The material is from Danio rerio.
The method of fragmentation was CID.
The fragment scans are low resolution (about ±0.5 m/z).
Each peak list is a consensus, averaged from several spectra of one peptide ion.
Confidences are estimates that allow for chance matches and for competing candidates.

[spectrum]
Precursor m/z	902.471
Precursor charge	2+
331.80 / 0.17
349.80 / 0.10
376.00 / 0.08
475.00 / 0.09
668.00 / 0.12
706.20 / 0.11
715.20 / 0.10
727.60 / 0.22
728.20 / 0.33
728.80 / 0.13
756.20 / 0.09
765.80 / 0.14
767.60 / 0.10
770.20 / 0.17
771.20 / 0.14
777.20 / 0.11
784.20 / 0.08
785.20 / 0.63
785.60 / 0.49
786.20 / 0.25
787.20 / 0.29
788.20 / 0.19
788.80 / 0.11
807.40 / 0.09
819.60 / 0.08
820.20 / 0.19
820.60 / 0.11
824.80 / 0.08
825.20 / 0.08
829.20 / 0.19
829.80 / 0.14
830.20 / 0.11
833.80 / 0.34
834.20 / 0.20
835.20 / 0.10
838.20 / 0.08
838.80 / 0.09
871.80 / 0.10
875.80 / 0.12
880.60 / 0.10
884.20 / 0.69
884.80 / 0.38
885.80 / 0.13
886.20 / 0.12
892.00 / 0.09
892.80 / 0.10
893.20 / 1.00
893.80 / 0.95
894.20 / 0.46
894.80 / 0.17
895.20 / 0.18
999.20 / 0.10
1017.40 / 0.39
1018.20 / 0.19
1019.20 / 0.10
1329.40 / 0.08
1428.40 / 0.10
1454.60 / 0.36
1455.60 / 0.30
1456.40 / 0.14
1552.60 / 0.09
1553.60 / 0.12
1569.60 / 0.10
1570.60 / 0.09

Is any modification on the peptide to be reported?
No.

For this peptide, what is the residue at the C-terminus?
Lysine, written K.

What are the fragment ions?
y3	376.00
y4	475.00
y7	787.20
y13	1454.60
y13 2+	728.20
y14	1569.60
y14 2+	785.20
y15 2+	833.80
b3	349.80
b9	1017.40
b12	1329.40
b13	1428.40
y7-NH3	770.20
y14-NH3	1552.60
b3-H2O	331.80
b7-NH3	756.20
b8-H2O	884.20
b9-H2O	999.20
precursor-H2O 2+	893.20
y7 13C	788.20
y13 13C	1455.60
y14 13C	1570.60

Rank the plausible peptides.
HPDGLRPEDQAIVTQK (prob. 99%)

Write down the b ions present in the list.
b3, b9, b12 and b13.